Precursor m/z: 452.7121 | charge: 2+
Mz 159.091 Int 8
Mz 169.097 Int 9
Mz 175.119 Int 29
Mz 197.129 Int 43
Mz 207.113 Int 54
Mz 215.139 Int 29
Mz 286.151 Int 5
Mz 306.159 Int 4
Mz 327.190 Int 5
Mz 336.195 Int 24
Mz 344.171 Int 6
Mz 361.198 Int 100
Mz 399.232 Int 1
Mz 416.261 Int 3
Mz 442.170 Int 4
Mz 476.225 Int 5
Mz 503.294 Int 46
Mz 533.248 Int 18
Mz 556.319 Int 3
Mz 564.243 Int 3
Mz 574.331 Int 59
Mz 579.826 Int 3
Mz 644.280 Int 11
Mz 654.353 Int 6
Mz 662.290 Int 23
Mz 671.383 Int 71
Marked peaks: 175.12 (y1 +R) | 361.20 (y2 +W) | 476.23 (y3 +D) | 533.25 (y4 +G) | 662.29 (y5 +E) | 344.17 (y2-NH3) | 644.28 (y5-H2O) | 215.14 (a2) | 159.09 (imm. W)
Ranked matches:
- ELEGDWR [secure, 99%]
Chemical formula: C39H57N11O14; Measured neutral mass: 903.410 Da

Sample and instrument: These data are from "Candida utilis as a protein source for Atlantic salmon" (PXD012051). Sample origin: Salmo salar. Sample details: material: blood plasma. Protease for the digest: trypsin. What were the spectra measured on? Q Exactive.